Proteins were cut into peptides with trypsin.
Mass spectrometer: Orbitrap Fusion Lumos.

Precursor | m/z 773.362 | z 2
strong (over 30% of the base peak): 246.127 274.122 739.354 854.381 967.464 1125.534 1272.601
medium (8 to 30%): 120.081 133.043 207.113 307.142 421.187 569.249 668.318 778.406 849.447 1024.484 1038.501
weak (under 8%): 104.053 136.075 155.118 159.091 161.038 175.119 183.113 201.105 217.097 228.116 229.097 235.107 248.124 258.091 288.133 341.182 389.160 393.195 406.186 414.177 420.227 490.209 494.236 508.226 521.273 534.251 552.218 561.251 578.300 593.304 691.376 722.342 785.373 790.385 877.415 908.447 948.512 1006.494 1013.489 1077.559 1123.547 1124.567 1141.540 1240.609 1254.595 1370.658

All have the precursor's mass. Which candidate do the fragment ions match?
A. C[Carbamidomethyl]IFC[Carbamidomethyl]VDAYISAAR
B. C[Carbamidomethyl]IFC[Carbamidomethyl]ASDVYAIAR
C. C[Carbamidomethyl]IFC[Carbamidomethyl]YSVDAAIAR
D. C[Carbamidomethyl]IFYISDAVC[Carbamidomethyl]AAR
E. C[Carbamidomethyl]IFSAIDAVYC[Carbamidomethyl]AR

Option E: C[Carbamidomethyl]IFSAIDAVYC[Carbamidomethyl]AR.

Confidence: very strong
Matched peaks: 175.119 [y1], 406.186 [y3], 569.249 [y4], 668.318 [y5], 739.354 [y6], 854.381 [y7], 967.464 [y8], 1038.501 [y9], 1125.534 [y10], 1272.601 [y11], 274.122 [b2], 421.187 [b3], 508.226 [b4], 389.160 [y3-NH3], 552.218 [y4-NH3], 1254.595 [y11-H2O], 490.209 [b4-H2O], 561.251 [b5-H2O], 133.043 [a1], 246.127 [a2], 393.195 [a3], 207.113 [FS-CO internal], 217.097 [FS-H2O internal], 235.107 [FS internal], 120.081 [imm F], 136.075 [imm Y]